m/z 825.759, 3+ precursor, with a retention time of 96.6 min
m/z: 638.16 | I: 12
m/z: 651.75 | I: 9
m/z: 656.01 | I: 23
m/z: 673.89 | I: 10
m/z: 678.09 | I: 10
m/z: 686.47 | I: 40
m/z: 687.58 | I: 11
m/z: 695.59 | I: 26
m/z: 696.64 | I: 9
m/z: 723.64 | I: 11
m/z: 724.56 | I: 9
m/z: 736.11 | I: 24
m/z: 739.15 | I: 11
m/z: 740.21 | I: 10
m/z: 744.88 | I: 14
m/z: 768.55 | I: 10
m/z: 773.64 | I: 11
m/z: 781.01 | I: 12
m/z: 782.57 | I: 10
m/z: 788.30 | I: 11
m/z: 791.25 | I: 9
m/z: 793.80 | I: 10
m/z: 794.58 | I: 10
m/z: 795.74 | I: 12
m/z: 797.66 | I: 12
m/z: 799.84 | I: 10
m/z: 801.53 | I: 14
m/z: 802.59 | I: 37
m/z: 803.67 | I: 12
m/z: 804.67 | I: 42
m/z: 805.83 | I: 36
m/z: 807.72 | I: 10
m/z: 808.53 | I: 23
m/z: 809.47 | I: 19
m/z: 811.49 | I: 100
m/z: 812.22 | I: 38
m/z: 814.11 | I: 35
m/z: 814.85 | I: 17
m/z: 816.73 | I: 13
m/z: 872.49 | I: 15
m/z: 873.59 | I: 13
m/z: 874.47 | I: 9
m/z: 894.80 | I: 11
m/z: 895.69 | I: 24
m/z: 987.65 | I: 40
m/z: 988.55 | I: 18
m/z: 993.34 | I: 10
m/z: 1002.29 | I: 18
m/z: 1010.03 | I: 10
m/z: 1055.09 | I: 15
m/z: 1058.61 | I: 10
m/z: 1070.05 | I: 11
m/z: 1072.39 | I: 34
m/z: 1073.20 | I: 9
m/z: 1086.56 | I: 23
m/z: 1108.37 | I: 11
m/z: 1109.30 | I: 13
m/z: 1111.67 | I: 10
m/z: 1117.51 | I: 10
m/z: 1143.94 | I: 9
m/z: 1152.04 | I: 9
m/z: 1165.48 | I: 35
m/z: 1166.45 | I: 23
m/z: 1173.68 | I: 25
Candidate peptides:
  (+43.01)-IGKLERYFDHSVDADVNVNLK - low, 45%
  IGK(+43.01)LERYFDHSVDADVNVNLK - very low, 20%
The site of the modification is ambiguous.
Measured neutral mass: 2474.255 Da
Marked peaks for the first candidate:
656.01  y12^2
686.47  y6
687.58  y6 isotope
695.59  b11^2
744.88  b12^2
801.53  y7
802.59  b13^2
872.49  y8
895.69  b15^2
987.65  y9
988.55  y9 isotope
1086.56  y10
1173.68  y11

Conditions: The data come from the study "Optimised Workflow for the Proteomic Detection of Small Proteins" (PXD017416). Source species: Bacillus subtilis subsp. subtilis str. 168. Sample details: strain: 168 trp+; material: cells; extract: Lys-C digest; method: LTQ Orbitrap Elite, CID. Frag. method: CID. Fragment tolerance: 0.5 m/z.